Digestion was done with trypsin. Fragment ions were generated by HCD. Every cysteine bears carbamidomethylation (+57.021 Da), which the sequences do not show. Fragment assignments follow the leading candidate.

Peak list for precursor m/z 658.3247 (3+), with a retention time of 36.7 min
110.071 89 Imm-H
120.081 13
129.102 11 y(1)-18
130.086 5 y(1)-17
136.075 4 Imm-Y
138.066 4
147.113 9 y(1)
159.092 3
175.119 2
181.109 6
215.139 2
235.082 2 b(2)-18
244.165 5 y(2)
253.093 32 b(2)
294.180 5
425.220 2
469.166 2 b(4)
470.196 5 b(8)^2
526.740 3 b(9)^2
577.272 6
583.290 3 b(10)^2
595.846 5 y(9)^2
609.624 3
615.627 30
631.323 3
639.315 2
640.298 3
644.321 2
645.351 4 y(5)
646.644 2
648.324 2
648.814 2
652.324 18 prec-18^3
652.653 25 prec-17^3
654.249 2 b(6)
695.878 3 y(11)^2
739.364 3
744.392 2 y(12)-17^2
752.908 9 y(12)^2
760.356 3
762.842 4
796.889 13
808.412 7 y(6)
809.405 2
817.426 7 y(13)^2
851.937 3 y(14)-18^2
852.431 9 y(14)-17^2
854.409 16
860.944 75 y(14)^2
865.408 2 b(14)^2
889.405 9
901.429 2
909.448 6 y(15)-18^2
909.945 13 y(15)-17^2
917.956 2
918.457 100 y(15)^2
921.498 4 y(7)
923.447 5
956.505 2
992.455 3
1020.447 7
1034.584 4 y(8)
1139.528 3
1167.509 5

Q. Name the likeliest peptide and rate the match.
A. HDSENAERILYNMRPK
Match confidence: secure

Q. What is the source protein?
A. Inositol 1,4,5-trisphosphate-gated calcium channel ITPR1 (ITPR1, Q14643, Homo sapiens), residues 2112 to 2127 (shared; other genes: 1).

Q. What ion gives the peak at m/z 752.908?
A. m/z 752.908: y(12)^2, the last 12 residues (NAERILYNMRPK), charge 2+.

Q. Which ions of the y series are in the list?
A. y1, y2, y5, y6, y7, y8, y9, y11, y12, y13, y14 and y15.